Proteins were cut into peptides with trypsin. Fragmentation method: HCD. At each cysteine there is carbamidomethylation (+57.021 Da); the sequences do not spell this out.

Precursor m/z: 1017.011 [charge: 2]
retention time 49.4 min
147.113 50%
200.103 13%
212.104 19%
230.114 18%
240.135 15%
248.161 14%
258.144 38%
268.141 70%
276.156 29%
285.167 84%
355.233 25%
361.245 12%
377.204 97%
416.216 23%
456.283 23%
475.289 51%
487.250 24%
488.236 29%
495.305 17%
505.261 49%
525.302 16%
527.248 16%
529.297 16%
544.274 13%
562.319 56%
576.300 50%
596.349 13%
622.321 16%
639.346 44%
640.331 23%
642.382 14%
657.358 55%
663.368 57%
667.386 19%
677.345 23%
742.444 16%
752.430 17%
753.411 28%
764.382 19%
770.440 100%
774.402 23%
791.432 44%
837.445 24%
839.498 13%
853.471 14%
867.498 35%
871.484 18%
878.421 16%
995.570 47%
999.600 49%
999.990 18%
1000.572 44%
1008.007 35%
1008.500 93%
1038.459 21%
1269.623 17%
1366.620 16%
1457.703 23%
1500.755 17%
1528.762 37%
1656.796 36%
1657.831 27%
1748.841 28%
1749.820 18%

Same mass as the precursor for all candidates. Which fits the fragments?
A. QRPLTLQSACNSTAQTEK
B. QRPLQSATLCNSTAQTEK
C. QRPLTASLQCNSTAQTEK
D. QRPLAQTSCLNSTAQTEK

It's C: QRPLTASLQCNSTAQTEK.

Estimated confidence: confident, 99%
Assigned peaks: 147.11 y1; 276.16 y2; 377.20 y3; 505.26 y4; 576.30 y5; 677.35 y6; 764.38 y7; 878.42 y8; 1038.46 y9; 1366.62 y12; 1748.84 y16; 285.17 b2; 495.31 b4; 596.35 b5; 667.39 b6; 867.50 b8; 995.57 b9; 1269.62 b11; 1457.70 b13; 1528.76 b14; 1656.80 b15; 258.14 y2-H2O; 487.25 y4-H2O; 488.24 y4-NH3; 268.14 b2-NH3; 1500.76 a14; 1008.01 precursor-H2O(2+); 1008.50 precursor-NH3(2+); 200.10 int. AQ; 212.10 int. QT-H2O; 230.11 int. QT